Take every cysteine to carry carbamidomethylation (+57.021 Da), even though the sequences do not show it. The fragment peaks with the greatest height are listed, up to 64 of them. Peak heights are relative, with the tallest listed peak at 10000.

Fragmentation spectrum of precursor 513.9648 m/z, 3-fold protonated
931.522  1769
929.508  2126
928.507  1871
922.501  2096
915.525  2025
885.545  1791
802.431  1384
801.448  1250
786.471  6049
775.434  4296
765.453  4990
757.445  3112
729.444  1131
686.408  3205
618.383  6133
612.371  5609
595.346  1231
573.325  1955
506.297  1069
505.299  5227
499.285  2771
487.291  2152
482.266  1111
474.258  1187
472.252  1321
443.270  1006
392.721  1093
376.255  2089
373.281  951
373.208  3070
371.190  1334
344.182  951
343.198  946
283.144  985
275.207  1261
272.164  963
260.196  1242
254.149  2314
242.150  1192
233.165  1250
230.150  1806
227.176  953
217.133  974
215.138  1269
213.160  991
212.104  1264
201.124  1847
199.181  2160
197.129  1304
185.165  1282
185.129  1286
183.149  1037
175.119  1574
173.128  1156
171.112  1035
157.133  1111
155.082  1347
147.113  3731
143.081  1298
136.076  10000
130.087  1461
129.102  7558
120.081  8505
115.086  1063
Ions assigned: 147.113 -> y1 | 275.207 -> y2 | 376.255 -> y3 | 505.299 -> y4 | 618.383 -> y5 | 765.453 -> y6 | 928.507 -> y7 | 499.285 -> b4 | 612.371 -> b5 | 775.434 -> b6 | 922.501 -> b7 | 129.102 -> y1-H2O | 130.087 -> y1-NH3 | 487.291 -> y4-H2O | 482.266 -> b4-NH3 | 595.346 -> b5-NH3 | 230.150 -> internal TK | 242.150 -> internal LQ | 344.182 -> internal IET | 371.190 -> internal LQE | 120.081 -> F immonium | 136.076 -> Y immonium | 929.508 -> y7 isotope
Candidates:
1. KLQEIYFIETKK (high)
Modifications: none; Mass error: +1.1 ppm; Bond coverage: 8 of 11; Neutral mass: 1538.873 Da; Order not fixed by the main ion series: K1-E4

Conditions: Experimental condition: run type: standard. The fragmentation method was HCD. No biological sample was used; the peptides were synthesised.